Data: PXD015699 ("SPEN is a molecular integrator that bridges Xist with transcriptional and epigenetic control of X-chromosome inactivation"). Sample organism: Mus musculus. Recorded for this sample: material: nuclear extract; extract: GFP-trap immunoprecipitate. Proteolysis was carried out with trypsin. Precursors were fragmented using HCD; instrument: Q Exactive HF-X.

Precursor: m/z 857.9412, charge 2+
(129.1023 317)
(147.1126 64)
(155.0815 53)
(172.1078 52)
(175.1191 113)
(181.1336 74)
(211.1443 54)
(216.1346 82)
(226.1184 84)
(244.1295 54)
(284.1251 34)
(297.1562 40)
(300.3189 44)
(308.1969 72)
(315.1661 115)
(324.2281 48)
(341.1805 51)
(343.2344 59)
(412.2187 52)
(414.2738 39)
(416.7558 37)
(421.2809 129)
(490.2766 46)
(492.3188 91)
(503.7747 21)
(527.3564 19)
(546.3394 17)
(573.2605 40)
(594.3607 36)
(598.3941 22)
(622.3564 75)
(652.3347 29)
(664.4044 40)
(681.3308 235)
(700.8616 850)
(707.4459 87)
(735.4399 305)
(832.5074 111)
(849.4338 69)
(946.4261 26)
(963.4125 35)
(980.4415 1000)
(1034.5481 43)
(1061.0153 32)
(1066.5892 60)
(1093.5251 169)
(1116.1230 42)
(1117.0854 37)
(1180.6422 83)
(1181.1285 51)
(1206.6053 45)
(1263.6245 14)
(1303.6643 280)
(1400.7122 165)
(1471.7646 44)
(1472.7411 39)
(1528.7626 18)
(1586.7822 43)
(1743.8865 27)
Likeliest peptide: KDAPPLLPSDTGQGYR (prob. 99%)
Modifications: none
Molecular formula: C75H119N21O25
Calculated monoisotopic mass: 1713.8686 Da
Intensity explained: 73%
Bonds covered: 9 of 15
From protein: DNA methyltransferase 1-associated protein 1 (Dmap1, Q9JI44)
Protein's organism: Mus musculus
Precursor neutral mass: 1713.868 Da
Peak identities: 175.1191 (y1), 211.1443 (internal PL), 216.1346 (a2), 226.1184 (b2-H2O), 244.1295 (b2), 284.1251 (internal DAP), 297.1562 (b3-H2O), 308.1969 (internal PPL), 315.1661 (b3), 324.2281 (internal PLL), 412.2187 (b4), 421.2809 (internal PPLL), 594.3607 (a6), 622.3564 (b6), 652.3347 (y12 2+), 681.3308 (y6), 700.8616 (y13 2+), 707.4459 (a7), 735.4399 (b7), 849.4338 (p-NH3 2+), 963.4125 (y9-NH3), 980.4415 (y9), 1034.5481 (b10), 1093.5251 (y10), 1206.6053 (y11), 1303.6643 (y12), 1400.7122 (y13), 1471.7646 (y14), 1586.7822 (y15)